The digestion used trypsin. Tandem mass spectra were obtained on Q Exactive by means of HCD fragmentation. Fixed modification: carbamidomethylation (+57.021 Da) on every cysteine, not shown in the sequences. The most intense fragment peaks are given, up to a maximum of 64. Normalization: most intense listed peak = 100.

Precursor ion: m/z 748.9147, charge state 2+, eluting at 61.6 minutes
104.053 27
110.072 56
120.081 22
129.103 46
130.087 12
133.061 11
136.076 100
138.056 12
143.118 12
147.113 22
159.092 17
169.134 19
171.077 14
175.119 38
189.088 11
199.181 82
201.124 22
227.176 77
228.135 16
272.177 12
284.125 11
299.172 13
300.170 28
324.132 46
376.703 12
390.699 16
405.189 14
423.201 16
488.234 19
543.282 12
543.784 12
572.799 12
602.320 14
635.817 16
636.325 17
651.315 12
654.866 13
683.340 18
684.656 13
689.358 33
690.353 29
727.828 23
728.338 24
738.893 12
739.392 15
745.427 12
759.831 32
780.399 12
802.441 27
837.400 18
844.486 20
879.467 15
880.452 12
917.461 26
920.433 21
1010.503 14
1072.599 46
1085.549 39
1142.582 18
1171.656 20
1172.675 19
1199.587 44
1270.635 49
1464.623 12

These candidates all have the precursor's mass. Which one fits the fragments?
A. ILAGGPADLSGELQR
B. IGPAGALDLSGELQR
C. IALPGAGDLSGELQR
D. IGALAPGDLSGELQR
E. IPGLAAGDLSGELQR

Option A. b and y ions matched: 12 for A, 5 for B, 6 for C, 6 for D and 5 for E.

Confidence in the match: 99%
Fragment annotation:
m/z 175.12: y1
m/z 199.18: a2
m/z 227.18: b2
m/z 284.13: internal-PAD
m/z 299.17: internal-LAGG
m/z 543.28: y10 2+
m/z 543.78: y10 2+ iso1
m/z 602.32: y5
m/z 635.82: y13 2+
m/z 689.36: y6
m/z 802.44: y7
m/z 917.46: y8
m/z 1085.55: y10
m/z 1142.58: y11
m/z 1199.59: y12
m/z 1270.64: y13